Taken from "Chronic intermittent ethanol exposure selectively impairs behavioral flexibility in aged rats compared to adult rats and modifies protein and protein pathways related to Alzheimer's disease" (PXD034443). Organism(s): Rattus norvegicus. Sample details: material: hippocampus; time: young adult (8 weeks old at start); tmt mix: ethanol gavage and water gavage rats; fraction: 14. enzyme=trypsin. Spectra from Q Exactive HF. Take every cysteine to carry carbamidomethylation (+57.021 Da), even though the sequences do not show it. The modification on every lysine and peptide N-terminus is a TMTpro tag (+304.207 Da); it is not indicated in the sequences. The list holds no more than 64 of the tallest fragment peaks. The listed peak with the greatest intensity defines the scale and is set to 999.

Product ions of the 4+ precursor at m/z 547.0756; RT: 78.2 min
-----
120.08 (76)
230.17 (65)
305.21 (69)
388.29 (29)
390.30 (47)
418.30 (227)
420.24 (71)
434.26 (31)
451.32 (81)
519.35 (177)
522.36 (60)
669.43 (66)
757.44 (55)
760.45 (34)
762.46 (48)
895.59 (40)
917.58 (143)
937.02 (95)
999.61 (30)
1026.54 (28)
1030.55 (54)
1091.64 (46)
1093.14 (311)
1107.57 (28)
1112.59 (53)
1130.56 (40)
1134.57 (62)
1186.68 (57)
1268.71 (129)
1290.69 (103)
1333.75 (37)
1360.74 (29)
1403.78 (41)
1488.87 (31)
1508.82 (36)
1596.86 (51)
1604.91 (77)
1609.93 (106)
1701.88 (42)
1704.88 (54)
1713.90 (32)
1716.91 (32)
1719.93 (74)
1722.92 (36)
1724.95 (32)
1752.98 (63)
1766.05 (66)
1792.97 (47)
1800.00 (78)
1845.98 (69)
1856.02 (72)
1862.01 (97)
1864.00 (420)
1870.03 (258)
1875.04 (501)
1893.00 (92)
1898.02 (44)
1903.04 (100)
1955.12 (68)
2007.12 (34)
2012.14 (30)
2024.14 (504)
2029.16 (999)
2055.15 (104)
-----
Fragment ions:
m/z 451.32: y1
m/z 522.36: y2
m/z 669.43: y3
m/z 895.59: y5
m/z 1186.68: y8
m/z 1766.05: y10
m/z 420.24: b1
m/z 999.61: b3
m/z 1290.69: b6
m/z 1403.78: b7
m/z 1093.14: precursor^2
m/z 120.08: immonium F
m/z 305.21: cleaved tag
Candidates, best first:
1) DFKPGDLIFAK plus a sodium ion in place of a proton (+21.982 Da), site not determined (low, 40%)
2) something else (low, 60%)
Neutral mass: 2184.273 Da